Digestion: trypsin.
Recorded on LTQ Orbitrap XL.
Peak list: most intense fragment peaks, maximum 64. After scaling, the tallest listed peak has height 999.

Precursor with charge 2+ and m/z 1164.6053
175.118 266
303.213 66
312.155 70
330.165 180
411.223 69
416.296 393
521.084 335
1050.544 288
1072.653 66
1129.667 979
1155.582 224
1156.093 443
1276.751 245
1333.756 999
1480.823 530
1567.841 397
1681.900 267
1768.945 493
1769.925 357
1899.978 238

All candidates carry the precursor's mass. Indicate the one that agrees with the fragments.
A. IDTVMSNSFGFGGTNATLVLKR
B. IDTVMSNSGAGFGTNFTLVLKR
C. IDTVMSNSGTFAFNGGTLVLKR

IDTVMSNSFGFGGTNATLVLKR, labeled A. Ion matches (b and y): 13 for A, 10 for B and 10 for C.

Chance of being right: 0.99
Annotation: 1333.756 [y_13], 1129.667 [y_11], 1480.823 [y_14], 1768.945 [y_17], 1156.093 [precursor-NH3²⁺], 1567.841 [y_15], 416.296 [y_3], 1050.544 [y_20²⁺], 1681.900 [y_16], 175.118 [y_1], 1899.978 [y_18], 330.165 [b_3], 312.155 [b_3-H2O], 411.223 [b_4-H2O], 1072.653 [y_10], 303.213 [y_2]